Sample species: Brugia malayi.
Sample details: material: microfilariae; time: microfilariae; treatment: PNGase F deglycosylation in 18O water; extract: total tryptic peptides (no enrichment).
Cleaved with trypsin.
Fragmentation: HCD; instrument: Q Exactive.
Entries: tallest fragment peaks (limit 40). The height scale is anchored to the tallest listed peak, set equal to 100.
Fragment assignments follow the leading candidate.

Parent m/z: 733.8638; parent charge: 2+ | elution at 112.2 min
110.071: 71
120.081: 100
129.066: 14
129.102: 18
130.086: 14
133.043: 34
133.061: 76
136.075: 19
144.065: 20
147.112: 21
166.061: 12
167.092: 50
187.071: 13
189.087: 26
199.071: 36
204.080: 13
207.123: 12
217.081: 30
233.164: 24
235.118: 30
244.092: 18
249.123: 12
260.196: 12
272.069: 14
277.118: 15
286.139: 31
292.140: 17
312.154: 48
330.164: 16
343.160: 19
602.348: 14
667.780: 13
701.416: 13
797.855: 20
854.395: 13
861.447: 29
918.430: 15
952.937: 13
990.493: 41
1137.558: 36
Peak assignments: y(1)+ 147.112, y(2)+ 260.196, y(5)+ 602.348, y(6)+ 701.416, y(7)+ 861.447, y(8)+ 990.493, y(9)+ 1137.558, b(2)+ 217.081, b(3)+ 330.164, y(1)-H2O+ 129.102, y(1)-NH3+ 130.086, b(2)-H2O+ 199.071, b(3)-H2O+ 312.154, a(2)+ 189.087, internal-NE 244.092, internal-FE-CO 249.123, internal-FE 277.118, internal-VNE 343.160, imm F 120.081, imm C(cam) 133.043
Best candidate: DTLFEC(+57.02)VNEVLK, probability 99%
PTMs: carbamidomethylation on C6
Molecular formula: C64H103N15O22S
Calculated monoisotopic mass: 1465.7123 Da
Error: +0.5 ppm
Share of listed intensity explained: 53%
Backbone bonds with an ion: 8 of 11
Protein's organism: Brugia malayi
Residues the ladder does not order: D1-T2, N8-V10